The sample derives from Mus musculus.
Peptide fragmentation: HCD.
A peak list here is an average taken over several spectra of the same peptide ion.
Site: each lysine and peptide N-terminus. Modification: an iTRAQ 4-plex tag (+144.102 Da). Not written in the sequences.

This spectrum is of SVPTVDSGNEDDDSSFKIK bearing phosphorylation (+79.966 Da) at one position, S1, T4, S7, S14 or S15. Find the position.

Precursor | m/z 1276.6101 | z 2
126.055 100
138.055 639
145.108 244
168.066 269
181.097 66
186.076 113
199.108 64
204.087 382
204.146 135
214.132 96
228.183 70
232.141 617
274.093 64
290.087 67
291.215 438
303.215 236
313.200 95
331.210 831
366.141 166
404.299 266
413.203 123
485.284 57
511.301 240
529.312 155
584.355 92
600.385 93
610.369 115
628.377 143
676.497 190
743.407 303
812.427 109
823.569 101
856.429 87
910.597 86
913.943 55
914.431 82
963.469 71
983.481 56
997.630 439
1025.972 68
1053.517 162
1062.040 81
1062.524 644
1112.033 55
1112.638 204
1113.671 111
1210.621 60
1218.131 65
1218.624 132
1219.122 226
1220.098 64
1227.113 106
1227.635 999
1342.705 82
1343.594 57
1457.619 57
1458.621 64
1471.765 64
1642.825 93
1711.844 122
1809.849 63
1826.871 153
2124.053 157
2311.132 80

The assignment to S7 agrees with b4 at 529.312, b5 at 628.377 and b6 at 743.407, while the assignment to T4 does not. When tested against b1 at 232.141, b2 at 331.210 and b6 at 743.407, the placement at S7 holds and the placement at S1 does not. On the basis of y6 at 997.630, y9 at 1342.705 and y12 at 1642.825, the site that fits is S7, not S14. The answer is S7, corresponding to SVPTVDS(+79.97)GNEDDDSSFKIK.

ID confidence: confident
Interpreted peaks:
291.22,y1
404.30,y2
676.50,y3
823.57,y4
910.60,y5
997.63,y6
1342.71,y9
1471.77,y10
1642.83,y12
232.14,b1
331.21,b2
529.31,b4
628.38,b5
743.41,b6
1711.84,y13-98
856.43,y13-98^2+
1826.87,y14-98
913.94,y14-98^2+
963.47,y15-98^2+
2124.05,y17-98
1062.52,y17-98^2+
313.20,b2-18
511.30,b4-18
610.37,b5-18
812.43,b7-98
983.48,b9-98
1457.62,b13-98
1025.97,b17-98^2+
204.15,a1
303.22,a2
600.39,a5
181.10,PT-18 internal
199.11,PT internal
413.20,PTVD internal
145.11,intact tag
914.43,y14-98^2+ M+1
1458.62,b13-98 M+1